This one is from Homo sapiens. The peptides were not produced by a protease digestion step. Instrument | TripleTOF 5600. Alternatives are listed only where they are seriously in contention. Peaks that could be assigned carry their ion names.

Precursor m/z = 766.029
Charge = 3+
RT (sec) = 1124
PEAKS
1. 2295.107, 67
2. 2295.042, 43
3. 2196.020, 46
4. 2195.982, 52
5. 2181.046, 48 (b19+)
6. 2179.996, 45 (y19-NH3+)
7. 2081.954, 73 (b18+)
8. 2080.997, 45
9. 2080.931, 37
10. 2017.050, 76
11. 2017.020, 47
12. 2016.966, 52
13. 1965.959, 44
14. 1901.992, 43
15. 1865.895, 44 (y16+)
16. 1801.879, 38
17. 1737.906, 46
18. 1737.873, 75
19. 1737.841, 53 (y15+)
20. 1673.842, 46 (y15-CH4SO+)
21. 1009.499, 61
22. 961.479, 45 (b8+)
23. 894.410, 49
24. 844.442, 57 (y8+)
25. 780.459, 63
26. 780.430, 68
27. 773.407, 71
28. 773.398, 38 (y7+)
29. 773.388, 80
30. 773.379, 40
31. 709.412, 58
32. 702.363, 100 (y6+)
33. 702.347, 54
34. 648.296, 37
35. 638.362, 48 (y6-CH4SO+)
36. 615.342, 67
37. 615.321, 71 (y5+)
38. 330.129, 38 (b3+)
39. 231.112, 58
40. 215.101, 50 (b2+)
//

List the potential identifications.
1. VDDTQFVRFDNDAASPRM[Oxidation]VP | almost certain

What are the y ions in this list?
y5, y6, y7, y8, y15 and y16.

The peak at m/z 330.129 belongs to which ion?
m/z 330.129 = b3+; the first 3 residues (VDD), charge 1+.

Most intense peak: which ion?
m/z 702.363 = y6+; the last 6 residues (SPRMVP), charge 1+.

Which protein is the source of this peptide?
HLA class I histocompatibility antigen, alpha chain E (HLA-E, P13747), residues 49 to 68.